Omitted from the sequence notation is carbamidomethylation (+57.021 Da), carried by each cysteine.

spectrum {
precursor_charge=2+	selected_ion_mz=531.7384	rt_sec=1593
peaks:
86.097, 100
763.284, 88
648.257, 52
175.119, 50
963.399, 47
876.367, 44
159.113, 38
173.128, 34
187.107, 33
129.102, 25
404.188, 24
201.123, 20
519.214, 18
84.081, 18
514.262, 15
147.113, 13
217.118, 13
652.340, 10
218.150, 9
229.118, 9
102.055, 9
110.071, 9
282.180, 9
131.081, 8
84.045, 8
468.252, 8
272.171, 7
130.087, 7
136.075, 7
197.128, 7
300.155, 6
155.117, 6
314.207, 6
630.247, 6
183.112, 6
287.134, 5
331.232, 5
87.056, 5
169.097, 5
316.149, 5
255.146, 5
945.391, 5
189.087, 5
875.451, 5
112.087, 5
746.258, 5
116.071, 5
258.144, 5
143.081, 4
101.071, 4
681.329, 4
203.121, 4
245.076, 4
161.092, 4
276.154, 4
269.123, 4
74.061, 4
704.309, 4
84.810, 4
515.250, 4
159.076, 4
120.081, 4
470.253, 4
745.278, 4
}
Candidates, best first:
#1 VSLDEDNDR [99%]
PTMs: none
Formula: C41H67N13O20
Calculated mass: 1061.4625 Da
Mass error: -0.3 ppm
Share of listed intensity explained: 70%
Bonds covered: 7 of 8
Source protein: Seizure 6-like protein 2 (Sez6l2, Q4V9Z5)
Protein positions: 395-403
Assigned peaks:
immonium E-H2O 84.045
immonium L/I 86.097
immonium N 87.056
immonium E 102.055
immonium R-NH3 112.087
a(2) 159.113
b(2)-H2O 169.097
internal SL-CO 173.128
y(1) 175.119
internal SL-H2O 183.112
b(2) 187.107
internal SL 201.123
internal LD 229.118
internal DE 245.076
b(3)-H2O 282.180
internal SLD 316.149
y(3) 404.188
y(4) 519.214
y(5)-H2O 630.247
y(5) 648.257
y(6)-H2O 745.278
y(6)-NH3 746.258
y(6) 763.284
y(7) 876.367
y(8)-H2O 945.391
y(8) 963.399

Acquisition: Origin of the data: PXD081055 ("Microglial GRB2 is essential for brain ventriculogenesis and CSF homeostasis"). Organism(s): Mus musculus. Recorded for this sample: material: whole brain; genotype: microglia-specific Grb2 knockout (Cx3cr1-Cre Grb2 fl/fl); health: hydrocephalus. The protease used was trypsin. Instrument: Q Exactive Plus; fragmentation: HCD.